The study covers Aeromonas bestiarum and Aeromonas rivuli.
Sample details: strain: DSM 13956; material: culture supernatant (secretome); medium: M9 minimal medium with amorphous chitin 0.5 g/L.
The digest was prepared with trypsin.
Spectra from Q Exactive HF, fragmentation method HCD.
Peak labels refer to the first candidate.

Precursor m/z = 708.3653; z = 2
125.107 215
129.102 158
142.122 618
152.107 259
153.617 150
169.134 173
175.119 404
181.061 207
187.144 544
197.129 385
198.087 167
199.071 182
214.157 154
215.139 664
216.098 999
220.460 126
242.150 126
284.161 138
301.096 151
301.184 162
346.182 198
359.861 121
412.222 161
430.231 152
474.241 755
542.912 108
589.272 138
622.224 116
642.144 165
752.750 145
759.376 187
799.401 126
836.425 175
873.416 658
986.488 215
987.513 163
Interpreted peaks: 175.119 (y1+); 187.144 (a2+); 197.129 (b2-H2O+); 198.087 (SQ-H2O internal); 214.157 (QI-CO internal); 215.139 (b2+); 216.098 (SQ internal); 242.150 (QI internal); 284.161 (b3-H2O+); 346.182 (y3+); 412.222 (b4-H2O+); 430.231 (b4+); 474.241 (y4+); 589.272 (y5+); 759.376 (y7+); 873.416 (y8+); 986.488 (y9+)
Assignment: LTSQINGLDQGNR 0.99
Modified residues: none; Chemical formula: C57H98N20O22; Calculated mass: 1414.7165 Da; Precursor mass error: -0.3 ppm; Order not fixed by the main ion series: L1-T2, S3-Q4, G7-L8, G11-N12